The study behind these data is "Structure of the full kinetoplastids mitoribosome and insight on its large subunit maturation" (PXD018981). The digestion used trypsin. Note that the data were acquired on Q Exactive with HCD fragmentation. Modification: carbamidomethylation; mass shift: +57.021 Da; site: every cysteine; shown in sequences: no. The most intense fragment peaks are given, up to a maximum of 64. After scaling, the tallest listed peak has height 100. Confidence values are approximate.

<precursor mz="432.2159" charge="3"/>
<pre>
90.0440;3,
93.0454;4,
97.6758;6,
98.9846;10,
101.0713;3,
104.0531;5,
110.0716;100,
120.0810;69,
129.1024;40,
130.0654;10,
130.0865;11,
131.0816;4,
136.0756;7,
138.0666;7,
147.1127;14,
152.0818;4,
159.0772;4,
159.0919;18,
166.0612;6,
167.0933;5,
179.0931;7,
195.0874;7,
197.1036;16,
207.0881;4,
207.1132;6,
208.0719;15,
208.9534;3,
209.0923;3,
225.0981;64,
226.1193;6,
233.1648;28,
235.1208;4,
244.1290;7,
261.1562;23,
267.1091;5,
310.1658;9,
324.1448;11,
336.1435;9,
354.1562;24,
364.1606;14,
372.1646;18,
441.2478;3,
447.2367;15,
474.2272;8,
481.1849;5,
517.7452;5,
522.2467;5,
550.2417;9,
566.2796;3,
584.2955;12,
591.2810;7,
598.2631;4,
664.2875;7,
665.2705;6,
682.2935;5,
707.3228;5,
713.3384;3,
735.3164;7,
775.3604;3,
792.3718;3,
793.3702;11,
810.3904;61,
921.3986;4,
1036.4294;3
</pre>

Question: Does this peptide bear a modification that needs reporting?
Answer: No, none to report.

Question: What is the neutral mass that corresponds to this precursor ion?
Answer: A neutral mass of 1293.626 Da follows from (m/z − 1.00728) × 3.

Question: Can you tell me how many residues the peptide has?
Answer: Residues: 10.

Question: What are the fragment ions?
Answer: 147.1127 is y1 +K | 131.0816 is y2(2+) +N | 447.2367 is y3 +W | 584.2955 is y4 +H | 713.3384 is y5 +E | 810.3904 is y6 +P | 474.2272 is y7(2+) +H | 591.2810 is y9(2+) +FS | 261.1562 is b2 +IF | 517.7452 is b8(2+) | 129.1024 is y1-H2O | 130.0865 is y1-NH3 | 244.1290 is y2-NH3 | 566.2796 is y4-H2O | 792.3718 is y6-H2O | 793.3702 is y6-NH3 | 233.1648 is a2 | 197.1036 is int. SH-CO | 207.0881 is int. SH-H2O | 225.0981 is int. SH | 235.1208 is int. HP | 267.1091 is int. EH | 324.1448 is int. HW | 354.1562 is int. FSH-H2O | 364.1606 is int. HPE | 372.1646 is int. FSH | 550.2417 is int. PEHW | 664.2875 is int. PEHWN | 110.0716 is imm(H) | 120.0810 is imm(F) | 159.0919 is imm(W)

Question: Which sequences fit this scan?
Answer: IFSHPEHWNK [0.99]

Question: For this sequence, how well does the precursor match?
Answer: +0.3 ppm, based on a calculated m/z of 432.2158.

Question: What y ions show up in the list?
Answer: y1, y2, y3, y4, y5, y6, y7 and y9.